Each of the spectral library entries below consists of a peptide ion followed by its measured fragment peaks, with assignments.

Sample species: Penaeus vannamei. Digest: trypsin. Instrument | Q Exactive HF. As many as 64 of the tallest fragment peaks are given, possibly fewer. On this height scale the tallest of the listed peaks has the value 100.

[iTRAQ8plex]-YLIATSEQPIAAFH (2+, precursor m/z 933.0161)
110.071 34 imm H
136.075 11 imm Y
139.086 7
141.093 16
143.099 7
145.099 14
147.110 15
149.116 8
156.076 68 y1
157.097 4
159.091 5
159.104 6
163.110 5
175.119 12
183.148 11
201.182 17
203.183 13
205.190 7
211.144 7
219.192 11
221.193 13
223.200 5
253.078 14
282.180 10 int(PIA)
285.132 7 y2-H2O
303.144 22 y2
305.207 17
323.216 5
353.218 6 int(PIAA)
362.226 21
374.180 10 y3
376.243 11
404.274 5
418.290 7
433.302 10
440.279 7 a1
445.218 11 y4
451.313 9
461.295 22
468.273 27 b1
553.363 4 a2
566.289 25
575.340 14
581.357 24 b2
654.348 5
655.357 10 y6
661.392 6
688.384 6
689.381 100
694.444 17 b3
757.445 6
759.324 5
765.481 11 b4
774.471 39
785.445 5
801.474 9
802.465 96
805.334 4
866.518 5 b5
905.513 12
912.010 5
916.355 4
1082.597 5 b7
1210.660 20 b8
Reliability: secure

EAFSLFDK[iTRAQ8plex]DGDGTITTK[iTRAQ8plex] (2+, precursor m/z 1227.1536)
126.055 6
138.055 18
141.093 4
143.099 26
143.110 10
145.100 34
145.110 16
147.110 4
161.110 7
163.111 12
168.065 8
175.119 4
186.076 4
188.111 4
201.087 7 b2
201.182 100
203.183 5
204.087 16
217.098 4
219.193 72
221.195 4
251.142 5
305.210 23 intact tag
330.143 4 b3-H2O
334.179 4
348.155 6 b3
352.188 4
383.196 4
388.285 4
399.160 7
404.279 29
417.178 7 b4-H2O
420.237 7
434.253 8
451.316 45 y1
452.282 11
530.263 5 b5-H2O
548.370 44
552.364 22 y2
565.363 20
651.459 5
653.412 29 y3
661.457 5
662.457 5
678.448 22
679.449 36
720.384 4 int(DK[iTRAQ8plex]DG)
766.495 9 y4
775.535 6
822.476 16 y10++
879.986 4 y11++
922.610 4
924.566 28 y6
953.527 4 y12++
1008.627 16
1096.606 25 y8
1211.646 10 y9
1218.161 8 precursor-H2O++
1219.134 6
1242.672 5 b8
1339.721 8
1357.691 12 b9
1529.736 8 b11
2149.093 8
Reliability: secure

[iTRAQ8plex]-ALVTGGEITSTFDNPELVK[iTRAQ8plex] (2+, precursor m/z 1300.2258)
110.072 10
136.076 17
138.055 8
139.087 7
141.093 12
143.101 19
143.110 11
145.100 32
145.110 12
147.109 11
149.117 6
157.097 6
163.111 12
175.120 8
186.033 16
201.182 55
203.183 15
204.087 9
205.190 8
219.193 41
221.194 11
223.200 7
227.102 12 int(PE)
253.079 10
257.070 31
304.226 6
305.209 22
340.186 9 int(PEL)
348.254 8 a1
375.243 6
376.145 24
376.247 100 b1
404.138 35
423.225 7
450.313 6
451.316 96 y1
461.338 16 a2
475.210 7
489.332 78 b2
503.206 12
550.384 29 y2
560.406 13 a3
586.243 7
588.400 61 b3
663.469 17 y3
671.424 8
674.304 20
689.450 16 b4
746.469 8 b5
797.410 8
803.498 8 b6
889.565 35 y5
932.535 31 b7
1003.615 21 y6
1037.451 12
1045.618 23 b8
1053.468 6
1099.526 6
1128.661 6 b9-H2O
1146.672 11 b9
1596.831 13 b13
1710.885 9 b14
2295.332 6
2296.199 7
Reliability: secure